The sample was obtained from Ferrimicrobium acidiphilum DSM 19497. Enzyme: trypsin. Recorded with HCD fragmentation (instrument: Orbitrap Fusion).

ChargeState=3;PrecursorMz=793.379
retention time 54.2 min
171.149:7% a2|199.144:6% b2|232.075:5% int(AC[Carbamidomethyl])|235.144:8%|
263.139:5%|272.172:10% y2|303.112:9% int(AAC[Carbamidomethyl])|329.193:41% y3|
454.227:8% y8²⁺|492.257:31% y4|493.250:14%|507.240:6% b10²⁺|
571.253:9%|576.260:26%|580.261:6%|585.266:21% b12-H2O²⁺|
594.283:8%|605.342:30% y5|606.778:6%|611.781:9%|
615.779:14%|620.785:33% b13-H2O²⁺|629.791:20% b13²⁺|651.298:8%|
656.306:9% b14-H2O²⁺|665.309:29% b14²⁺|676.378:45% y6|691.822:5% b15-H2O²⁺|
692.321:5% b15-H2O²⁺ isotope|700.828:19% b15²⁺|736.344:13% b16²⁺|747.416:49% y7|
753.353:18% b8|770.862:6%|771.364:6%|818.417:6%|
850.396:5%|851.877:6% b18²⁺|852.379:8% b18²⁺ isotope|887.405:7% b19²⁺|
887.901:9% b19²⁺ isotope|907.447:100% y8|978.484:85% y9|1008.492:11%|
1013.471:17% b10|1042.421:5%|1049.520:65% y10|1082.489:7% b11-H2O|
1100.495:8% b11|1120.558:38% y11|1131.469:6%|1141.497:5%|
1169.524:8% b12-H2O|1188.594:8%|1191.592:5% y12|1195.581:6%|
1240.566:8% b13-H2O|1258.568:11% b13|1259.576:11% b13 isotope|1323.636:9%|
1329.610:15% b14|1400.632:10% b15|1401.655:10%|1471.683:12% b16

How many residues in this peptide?
24 residues in total.

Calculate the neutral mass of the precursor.
A neutral mass of 2377.115 Da follows from (m/z − 1.00728) × 3.

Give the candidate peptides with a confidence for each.
VVGSAHSDPYSSAAAAC[Carbamidomethyl]AALYGPR (prob. 99%)

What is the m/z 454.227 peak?
The peak at m/z 454.227 is assigned to y8²⁺, which represents the last 8 residues (CAALYGPR), charge 2+.